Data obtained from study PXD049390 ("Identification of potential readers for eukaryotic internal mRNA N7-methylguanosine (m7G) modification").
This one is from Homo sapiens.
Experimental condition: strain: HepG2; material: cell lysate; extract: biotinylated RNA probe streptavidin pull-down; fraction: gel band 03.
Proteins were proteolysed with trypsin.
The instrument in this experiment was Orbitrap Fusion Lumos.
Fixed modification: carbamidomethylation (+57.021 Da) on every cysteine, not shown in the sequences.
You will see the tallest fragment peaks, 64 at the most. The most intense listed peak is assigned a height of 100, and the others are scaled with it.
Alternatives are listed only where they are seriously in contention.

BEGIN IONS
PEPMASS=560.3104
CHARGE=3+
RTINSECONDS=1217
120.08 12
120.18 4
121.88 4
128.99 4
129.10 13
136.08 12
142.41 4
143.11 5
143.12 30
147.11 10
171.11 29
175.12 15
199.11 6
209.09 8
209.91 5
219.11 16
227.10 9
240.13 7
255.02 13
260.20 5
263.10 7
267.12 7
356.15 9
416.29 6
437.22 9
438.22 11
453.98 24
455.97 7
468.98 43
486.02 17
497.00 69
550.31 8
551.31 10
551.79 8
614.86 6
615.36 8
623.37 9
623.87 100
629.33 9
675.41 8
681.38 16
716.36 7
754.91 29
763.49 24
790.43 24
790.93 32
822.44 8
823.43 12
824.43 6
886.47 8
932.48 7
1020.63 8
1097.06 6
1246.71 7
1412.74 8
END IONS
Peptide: VAFDPEQ(deam)KPLHGVLK
Confidence: 0.98
Modifications: deamidation on Q7
Molecular formula: C78H123N19O22
Theoretical neutral mass: 1677.9090 Da
Bond coverage: 9 of 14
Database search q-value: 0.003
From protein: Ribosomal RNA processing protein 1 homolog B (RRP1B, Q14684)
Position in protein: 713-727
Protein's organism: Homo sapiens
Observed mass: 1677.909 Da
Peak assignments:
y1 147.11
y2 260.20
y4 416.29
y7 763.49
y9 1020.63
y11 1246.71
y11++ 623.87
y12++ 681.38
y13++ 754.91
y14++ 790.43
b2 171.11
y1-H2O 129.10
y11-H2O++ 614.86
a2 143.12
internal-PEQ(deam) 356.15
imm. F 120.08
y11-H2O++ iso1 615.36
y14++ iso1 790.93